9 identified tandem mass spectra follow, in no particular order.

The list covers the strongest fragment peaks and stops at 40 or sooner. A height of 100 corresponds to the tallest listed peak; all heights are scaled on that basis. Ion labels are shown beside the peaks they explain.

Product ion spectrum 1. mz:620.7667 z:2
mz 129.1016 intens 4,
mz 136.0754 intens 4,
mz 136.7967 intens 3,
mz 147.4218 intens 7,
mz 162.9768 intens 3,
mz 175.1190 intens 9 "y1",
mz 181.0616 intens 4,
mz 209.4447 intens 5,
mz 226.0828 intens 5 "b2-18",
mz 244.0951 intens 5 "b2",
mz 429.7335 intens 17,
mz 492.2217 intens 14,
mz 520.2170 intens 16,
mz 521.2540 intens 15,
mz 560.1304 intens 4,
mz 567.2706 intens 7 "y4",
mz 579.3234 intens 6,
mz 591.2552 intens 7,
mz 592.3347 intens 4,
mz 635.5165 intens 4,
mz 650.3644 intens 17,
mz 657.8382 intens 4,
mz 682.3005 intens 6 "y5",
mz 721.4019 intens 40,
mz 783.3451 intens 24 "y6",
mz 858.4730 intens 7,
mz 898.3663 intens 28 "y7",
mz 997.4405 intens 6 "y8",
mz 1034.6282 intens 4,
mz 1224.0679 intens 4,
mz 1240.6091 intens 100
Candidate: ENVDTN[Deamidated]NFMR (95%)
Matched intensity: 23%
Source protein: Uncharacterized protein LOC113508290 isoform X1 (LOC113508290, A0A7E5X1J2)
Order not fixed by the main ion series: E1-N2, N7-M9

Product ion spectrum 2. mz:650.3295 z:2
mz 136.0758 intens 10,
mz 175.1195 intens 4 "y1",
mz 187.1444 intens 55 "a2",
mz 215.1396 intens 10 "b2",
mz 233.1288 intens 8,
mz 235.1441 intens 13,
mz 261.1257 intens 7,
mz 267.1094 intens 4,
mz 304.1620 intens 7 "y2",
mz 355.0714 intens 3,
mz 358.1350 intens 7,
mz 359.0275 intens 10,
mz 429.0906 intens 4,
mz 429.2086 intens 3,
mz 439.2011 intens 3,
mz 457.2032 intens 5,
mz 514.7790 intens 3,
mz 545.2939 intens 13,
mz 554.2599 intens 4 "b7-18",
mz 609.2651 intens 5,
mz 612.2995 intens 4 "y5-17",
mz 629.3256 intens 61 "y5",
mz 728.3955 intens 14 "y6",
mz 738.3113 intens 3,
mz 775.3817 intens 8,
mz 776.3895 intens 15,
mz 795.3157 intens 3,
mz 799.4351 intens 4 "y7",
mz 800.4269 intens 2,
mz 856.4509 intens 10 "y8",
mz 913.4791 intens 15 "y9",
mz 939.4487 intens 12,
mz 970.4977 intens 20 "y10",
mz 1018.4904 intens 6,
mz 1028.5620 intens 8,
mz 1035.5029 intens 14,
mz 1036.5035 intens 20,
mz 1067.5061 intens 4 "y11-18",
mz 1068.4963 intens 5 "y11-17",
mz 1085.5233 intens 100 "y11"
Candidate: TLN[Deamidated]GGGAVPVEER (99%)
Matched intensity: 62%
Order not fixed by the main ion series: T1-L2, P9-E11

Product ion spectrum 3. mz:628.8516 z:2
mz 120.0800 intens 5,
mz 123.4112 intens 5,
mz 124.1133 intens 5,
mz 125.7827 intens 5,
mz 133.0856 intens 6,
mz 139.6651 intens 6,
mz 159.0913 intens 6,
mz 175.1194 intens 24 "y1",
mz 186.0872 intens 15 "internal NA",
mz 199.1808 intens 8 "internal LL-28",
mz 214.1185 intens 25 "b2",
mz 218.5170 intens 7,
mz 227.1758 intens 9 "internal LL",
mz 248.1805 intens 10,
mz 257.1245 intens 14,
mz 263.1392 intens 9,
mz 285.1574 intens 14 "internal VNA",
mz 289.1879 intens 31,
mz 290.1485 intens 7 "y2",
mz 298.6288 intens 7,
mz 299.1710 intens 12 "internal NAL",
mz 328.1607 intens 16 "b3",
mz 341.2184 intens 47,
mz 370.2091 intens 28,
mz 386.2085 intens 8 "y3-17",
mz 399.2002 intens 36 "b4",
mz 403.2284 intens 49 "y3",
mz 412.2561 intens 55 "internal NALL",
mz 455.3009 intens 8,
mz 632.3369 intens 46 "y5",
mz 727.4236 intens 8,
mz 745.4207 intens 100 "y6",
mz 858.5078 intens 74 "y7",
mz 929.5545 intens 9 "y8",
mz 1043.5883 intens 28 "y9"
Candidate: [Carbamyl]-AVNALLTQLDR (90%)
Matched intensity: 72%
Order not fixed by the main ion series: A1-V2, T7-Q8

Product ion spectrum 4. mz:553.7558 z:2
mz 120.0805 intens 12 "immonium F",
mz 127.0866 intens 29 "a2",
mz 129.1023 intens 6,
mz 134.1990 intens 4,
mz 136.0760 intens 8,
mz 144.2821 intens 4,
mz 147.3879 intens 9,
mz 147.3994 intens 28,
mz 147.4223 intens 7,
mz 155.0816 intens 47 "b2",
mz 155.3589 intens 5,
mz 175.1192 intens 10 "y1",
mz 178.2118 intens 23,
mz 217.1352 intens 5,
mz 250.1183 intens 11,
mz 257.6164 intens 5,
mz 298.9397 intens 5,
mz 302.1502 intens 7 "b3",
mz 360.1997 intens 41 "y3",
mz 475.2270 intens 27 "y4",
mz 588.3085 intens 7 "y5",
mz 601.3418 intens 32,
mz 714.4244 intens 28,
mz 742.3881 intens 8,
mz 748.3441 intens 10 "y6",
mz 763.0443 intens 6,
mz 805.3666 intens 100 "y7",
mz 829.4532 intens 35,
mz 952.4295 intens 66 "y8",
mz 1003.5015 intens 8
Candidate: GPFGC[Carbamidomethyl]LN[Deamidated]NAR (95%)
Matched intensity: 60%
Order not fixed by the main ion series: G1-P2, N8-A9

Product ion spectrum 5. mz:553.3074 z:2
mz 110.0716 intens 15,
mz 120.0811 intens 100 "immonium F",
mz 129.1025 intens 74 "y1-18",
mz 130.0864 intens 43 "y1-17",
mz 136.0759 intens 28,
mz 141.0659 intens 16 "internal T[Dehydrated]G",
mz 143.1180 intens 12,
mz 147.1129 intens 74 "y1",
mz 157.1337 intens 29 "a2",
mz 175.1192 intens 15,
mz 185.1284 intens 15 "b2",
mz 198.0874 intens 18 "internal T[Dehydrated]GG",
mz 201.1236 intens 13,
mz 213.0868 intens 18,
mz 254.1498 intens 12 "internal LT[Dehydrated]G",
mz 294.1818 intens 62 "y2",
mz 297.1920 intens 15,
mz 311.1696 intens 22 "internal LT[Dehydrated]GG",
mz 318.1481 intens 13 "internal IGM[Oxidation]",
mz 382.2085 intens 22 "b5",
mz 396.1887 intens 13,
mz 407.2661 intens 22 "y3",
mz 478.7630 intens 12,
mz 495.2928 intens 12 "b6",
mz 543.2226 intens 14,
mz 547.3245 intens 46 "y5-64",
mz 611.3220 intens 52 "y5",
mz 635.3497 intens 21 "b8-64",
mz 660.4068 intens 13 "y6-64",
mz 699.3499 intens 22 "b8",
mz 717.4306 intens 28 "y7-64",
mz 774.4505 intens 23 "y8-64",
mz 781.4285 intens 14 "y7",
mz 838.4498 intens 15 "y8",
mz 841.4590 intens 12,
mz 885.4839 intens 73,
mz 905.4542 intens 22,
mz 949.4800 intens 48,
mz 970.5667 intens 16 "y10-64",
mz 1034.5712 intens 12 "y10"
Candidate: ALT[Dehydrated]GGIGM[Oxidation]LFK (90%)
Matched intensity: 72%
Order not fixed by the main ion series: G7-M8

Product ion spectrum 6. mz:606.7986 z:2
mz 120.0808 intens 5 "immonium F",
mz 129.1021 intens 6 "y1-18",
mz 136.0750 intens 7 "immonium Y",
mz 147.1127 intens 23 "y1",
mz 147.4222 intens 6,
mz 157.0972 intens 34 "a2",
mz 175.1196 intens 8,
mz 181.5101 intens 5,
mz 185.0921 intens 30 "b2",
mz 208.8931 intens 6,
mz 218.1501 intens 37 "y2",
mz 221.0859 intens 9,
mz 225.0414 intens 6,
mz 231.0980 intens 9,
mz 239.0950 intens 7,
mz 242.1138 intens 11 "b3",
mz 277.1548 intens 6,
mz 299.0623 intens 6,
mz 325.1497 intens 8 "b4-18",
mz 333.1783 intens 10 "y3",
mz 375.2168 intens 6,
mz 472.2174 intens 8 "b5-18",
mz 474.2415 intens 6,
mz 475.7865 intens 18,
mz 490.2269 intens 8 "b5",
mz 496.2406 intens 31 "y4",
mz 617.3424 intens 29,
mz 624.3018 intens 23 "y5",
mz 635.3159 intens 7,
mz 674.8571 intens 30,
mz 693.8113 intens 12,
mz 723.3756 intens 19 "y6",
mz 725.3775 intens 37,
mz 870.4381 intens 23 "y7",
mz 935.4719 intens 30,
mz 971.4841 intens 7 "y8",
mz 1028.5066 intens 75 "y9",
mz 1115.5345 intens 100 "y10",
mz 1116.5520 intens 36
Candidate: PSGTFVQYDAK (99%)
Matched intensity: 63%
Specificity: one end was not made by the enzyme
Order not fixed by the main ion series: none

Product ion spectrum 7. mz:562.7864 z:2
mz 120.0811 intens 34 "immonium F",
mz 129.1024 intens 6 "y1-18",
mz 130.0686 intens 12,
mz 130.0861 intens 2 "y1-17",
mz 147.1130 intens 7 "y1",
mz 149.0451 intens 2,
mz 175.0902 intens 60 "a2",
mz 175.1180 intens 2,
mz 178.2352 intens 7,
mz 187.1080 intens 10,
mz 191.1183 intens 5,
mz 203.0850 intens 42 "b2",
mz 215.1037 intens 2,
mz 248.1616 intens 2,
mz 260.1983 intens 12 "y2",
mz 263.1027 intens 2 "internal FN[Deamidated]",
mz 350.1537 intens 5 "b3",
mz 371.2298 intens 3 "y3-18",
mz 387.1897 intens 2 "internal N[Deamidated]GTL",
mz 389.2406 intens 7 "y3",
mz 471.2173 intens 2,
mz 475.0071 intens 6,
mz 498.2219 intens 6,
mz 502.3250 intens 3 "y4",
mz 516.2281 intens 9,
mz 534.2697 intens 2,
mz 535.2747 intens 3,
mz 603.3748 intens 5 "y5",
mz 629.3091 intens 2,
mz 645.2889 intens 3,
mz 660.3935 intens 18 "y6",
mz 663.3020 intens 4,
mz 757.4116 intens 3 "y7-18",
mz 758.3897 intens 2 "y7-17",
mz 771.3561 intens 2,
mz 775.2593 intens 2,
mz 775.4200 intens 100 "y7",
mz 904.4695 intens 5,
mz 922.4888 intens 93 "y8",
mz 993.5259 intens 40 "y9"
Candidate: MAFN[Deamidated]GTLEIK (99%)
Matched intensity: 83%
Source protein: Protein transport protein SEC23 (LOC113504818, A0A7E5WS01)
Order not fixed by the main ion series: none

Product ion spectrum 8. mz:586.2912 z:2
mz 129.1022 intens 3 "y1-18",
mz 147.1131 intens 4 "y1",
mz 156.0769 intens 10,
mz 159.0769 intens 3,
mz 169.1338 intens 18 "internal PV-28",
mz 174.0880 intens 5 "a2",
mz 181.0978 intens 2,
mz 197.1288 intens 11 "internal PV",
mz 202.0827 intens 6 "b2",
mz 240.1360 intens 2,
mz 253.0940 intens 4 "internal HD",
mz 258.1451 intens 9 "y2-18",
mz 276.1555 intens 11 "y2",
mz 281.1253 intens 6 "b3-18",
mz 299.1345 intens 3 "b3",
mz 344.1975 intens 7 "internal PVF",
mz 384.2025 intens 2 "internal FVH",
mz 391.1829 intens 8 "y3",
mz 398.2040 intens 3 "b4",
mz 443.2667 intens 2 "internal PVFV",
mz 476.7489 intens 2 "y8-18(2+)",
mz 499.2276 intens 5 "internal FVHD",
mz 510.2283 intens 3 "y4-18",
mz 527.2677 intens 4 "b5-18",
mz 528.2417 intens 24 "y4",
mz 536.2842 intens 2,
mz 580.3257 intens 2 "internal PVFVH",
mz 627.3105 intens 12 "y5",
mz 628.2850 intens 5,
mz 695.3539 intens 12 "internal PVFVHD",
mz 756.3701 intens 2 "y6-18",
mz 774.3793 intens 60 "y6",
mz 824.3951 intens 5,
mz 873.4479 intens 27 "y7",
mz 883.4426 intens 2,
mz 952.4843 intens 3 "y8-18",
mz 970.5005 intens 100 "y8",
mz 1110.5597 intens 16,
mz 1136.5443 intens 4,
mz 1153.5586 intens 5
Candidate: [Carbamyl]-GTPVFVHDEK (85%)
Matched intensity: 86%
Source protein: Hypoxia up-regulated protein 1 (LOC113508064, A0A7E5X2D5)
Order not fixed by the main ion series: G1-T2

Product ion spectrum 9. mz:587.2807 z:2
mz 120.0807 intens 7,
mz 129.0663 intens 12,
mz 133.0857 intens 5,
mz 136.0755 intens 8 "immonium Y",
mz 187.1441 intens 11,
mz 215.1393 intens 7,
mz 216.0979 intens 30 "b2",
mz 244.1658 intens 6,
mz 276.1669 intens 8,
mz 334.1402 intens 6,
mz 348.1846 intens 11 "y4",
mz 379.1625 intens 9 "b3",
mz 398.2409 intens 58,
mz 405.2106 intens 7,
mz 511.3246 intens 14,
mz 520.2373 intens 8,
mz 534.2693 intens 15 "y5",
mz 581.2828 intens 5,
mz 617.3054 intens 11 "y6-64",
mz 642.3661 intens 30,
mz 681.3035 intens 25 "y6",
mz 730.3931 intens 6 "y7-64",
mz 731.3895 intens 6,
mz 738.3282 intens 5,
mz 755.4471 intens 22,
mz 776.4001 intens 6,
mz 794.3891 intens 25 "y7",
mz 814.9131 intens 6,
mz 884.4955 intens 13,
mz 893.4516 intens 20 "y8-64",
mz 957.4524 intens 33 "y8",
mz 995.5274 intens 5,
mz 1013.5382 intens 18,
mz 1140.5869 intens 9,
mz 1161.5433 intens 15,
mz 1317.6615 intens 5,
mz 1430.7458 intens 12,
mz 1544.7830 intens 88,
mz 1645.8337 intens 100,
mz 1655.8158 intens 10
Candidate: TNYLM[Oxidation]WGSGK selected as M+1 (90%)
Matched intensity: 27%
Order not fixed by the main ion series: T1-N2, G7-K10

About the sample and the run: The study covers Spodoptera frugiperda and Trichoplusia ni. The digest was prepared with trypsin. These are deconvoluted peaks, so an ion of higher charge, the precursor included, can appear at its 1+ m/z.